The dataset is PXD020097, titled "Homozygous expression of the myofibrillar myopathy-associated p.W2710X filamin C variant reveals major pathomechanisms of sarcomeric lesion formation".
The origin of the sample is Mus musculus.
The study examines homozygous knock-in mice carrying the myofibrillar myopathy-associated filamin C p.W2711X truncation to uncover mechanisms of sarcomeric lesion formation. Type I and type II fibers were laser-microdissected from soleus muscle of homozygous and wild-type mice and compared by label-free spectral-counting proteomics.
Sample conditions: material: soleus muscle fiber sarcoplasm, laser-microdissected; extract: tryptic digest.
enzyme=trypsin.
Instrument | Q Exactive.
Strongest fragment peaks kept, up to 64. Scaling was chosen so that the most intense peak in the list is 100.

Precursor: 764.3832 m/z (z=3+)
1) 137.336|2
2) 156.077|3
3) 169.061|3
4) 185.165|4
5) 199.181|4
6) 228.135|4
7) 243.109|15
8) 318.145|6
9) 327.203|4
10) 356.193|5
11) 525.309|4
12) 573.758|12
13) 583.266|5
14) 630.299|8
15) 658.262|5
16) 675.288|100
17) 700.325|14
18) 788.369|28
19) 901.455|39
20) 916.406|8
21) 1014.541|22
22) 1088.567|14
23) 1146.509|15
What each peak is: 675.288 = y5, 788.369 = y6 +I, 901.455 = y7 +I, 1014.541 = y8 +L, 243.109 = b2 +(cam)-AN, 356.193 = b3 +I, 700.325 = b6 +ENT, 916.406 = b8 +ES, 658.262 = y5-NH3, 1146.509 = b10-H2O, 228.135 = NI internal
Proposed peptide: (cam)-ANIENTESFTLLIIPEC(cam)NR
Probability: 35%
Not ruled out: another sequence or form [65%]
Observed mass: 2290.128 Da